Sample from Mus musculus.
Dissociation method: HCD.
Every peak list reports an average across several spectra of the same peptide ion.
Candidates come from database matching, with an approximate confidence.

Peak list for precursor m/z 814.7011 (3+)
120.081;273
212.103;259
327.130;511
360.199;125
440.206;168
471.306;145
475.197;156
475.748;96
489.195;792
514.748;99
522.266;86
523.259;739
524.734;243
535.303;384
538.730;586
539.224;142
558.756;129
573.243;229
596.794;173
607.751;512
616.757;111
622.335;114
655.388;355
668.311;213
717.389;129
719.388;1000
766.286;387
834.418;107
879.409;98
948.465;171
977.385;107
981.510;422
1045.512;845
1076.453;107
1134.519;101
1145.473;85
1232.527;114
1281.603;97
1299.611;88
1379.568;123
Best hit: [iTRAQ4plex]-SHS[Phospho]TEPNVSSFPNDPSPM[Oxidation]K[iTRAQ4plex]
Assignment confidence: leaning
Next best: [iTRAQ4plex]-SHST[Phospho]EPNVSSFPNDPSPM[Oxidation]K[iTRAQ4plex], doubtful; [iTRAQ4plex]-S[Phospho]HSTEPNVSSFPNDPSPM[Oxidation]K[iTRAQ4plex], doubtful
Localization is not certain.
Fragment matches (first sequence): immonium F (120.08), internal-PN (212.10), internal-PND (327.13), y5++ (360.20), b7-H3PO4++ (440.21), y3-CH4SO (471.31), b7++ (489.20), y8-NH3++ (514.75), y8++ (523.26), y3 (535.30), b8++ (538.73), b8++ isotope (539.22), b9-H2O++ (573.24), y9++ (596.79), b10-H2O++ (616.76), y4 (622.34), y5-CH4SO (655.39), b5-H3PO4 (668.31), y5 (719.39), b5 (766.29), y6 (834.42), b7-H3PO4 (879.41), y7 (948.47), b7 (977.39), y8-CH4SO (981.51), y8 (1045.51), b8 (1076.45), b9-H2O (1145.47), b11-H3PO4 (1299.61), b11-H2O (1379.57)